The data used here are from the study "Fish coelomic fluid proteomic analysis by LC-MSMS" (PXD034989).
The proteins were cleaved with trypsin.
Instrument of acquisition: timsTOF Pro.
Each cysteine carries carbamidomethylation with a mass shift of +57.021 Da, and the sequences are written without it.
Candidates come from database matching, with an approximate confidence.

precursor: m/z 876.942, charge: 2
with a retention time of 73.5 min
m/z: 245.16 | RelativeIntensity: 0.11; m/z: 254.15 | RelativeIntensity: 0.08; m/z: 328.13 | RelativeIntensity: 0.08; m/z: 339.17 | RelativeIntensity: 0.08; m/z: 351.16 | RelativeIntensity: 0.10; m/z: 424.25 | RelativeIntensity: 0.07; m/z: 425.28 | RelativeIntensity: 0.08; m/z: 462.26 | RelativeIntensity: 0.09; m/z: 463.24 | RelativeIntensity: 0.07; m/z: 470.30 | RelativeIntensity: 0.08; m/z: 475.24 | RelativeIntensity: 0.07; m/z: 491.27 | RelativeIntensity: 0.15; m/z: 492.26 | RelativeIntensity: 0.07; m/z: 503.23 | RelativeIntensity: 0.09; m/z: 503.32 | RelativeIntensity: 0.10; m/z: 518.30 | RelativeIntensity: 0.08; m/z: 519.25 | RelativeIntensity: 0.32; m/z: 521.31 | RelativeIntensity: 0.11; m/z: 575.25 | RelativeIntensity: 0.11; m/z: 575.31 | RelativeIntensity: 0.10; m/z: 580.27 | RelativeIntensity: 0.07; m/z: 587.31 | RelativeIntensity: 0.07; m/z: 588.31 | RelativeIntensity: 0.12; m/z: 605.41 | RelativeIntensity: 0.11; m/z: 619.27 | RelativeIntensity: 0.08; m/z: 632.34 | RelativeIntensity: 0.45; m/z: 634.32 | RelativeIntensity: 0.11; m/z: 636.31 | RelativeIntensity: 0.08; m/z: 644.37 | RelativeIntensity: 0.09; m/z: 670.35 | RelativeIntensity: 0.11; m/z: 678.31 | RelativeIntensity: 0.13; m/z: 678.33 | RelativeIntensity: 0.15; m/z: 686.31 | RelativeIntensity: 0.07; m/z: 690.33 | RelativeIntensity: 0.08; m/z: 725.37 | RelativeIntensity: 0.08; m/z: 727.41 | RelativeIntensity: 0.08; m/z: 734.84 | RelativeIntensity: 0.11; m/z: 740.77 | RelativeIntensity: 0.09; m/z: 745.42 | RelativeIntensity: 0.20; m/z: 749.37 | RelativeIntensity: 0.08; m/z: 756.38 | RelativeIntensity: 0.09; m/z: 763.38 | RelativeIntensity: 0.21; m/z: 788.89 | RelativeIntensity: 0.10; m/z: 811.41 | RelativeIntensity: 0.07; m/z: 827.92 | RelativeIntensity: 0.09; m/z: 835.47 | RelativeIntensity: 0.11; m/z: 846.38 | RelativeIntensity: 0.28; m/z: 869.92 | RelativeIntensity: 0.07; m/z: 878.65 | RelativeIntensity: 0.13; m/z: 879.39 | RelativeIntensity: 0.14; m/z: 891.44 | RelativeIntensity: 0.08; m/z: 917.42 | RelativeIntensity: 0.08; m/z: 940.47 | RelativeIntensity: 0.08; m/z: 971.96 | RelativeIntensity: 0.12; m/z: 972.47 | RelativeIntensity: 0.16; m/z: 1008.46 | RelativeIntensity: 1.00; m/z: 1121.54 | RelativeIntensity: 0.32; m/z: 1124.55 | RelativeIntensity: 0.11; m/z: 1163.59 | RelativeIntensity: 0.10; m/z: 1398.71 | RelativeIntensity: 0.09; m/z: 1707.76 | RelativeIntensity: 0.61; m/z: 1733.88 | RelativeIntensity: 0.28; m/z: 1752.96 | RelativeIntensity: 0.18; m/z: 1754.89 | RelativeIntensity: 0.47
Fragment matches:
m/z 1008.46: y9
m/z 1121.54: y10
m/z 763.38: y13++
m/z 519.25: b5
m/z 632.34: b6
m/z 745.42: b7
m/z 339.17: b4-NH3
m/z 727.41: b7-H2O
Top hit: IGGQYLIMGADSMQIR 0.90
Explained intensity: 29%
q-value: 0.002
Protein match: Complement C5 (c5, A0A8C7QHH6)
Protein positions: 1628-1643
Residues whose order the peaks leave open: I1-G3, Q4-Y5, M8-R16